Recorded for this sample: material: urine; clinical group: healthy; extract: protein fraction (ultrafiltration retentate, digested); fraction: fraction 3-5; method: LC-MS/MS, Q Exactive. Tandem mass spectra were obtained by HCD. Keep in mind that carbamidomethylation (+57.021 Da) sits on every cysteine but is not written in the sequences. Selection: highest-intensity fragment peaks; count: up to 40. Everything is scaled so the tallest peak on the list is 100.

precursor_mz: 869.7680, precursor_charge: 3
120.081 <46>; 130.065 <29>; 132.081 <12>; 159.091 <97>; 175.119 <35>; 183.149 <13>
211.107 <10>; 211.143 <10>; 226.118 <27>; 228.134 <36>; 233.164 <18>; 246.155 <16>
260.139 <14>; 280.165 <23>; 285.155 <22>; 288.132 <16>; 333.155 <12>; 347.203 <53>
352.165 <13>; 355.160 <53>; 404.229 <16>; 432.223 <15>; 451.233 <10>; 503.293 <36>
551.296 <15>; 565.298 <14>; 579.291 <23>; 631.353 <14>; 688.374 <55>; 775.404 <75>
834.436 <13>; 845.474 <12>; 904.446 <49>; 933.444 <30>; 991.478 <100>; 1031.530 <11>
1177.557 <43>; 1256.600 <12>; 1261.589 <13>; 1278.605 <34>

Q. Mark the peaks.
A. 175.119 is y1+, 246.155 is y2+, 347.203 is y3+, 503.293 is y5+, 631.353 is y6+, 688.374 is y7+, 775.404 is y8+, 904.446 is y9+, 991.478 is y10+, 1177.557 is y11+, 1278.605 is y12+, 228.134 is b2+, 285.155 is b3+, 432.223 is b4+, 579.291 is b5+, 933.444 is b8+, 211.107 is b2-NH3+, 404.229 is a4+, 551.296 is a5+, 183.149 is PL-CO internal, 211.143 is PL internal, 226.118 is PQ internal, 260.139 is TW-CO internal, 288.132 is TW internal, 333.155 is QGF internal, 352.165 is GFF internal, 355.160 is PQE internal, 565.298 is PQEPL internal, 120.081 is immonium F, 159.091 is immonium W

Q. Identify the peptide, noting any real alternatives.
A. VQGFFPQEPLSVTWSESGQGVTAR
ID confidence: firm
Next best: none

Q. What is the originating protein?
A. Immunoglobulin heavy constant alpha 1 (IGHA1, P01876), residues 28 to 51.

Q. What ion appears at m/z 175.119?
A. m/z 175.119 is labelled y1+, which refers to the last residue (R), charge 1+.

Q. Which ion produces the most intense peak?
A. The peak at m/z 991.478 comes from y10+, that is, the last 10 residues (SESGQGVTAR), charge 1+.

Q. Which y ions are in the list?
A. y1, y2, y3, y5, y6, y7, y8, y9, y10, y11 and y12.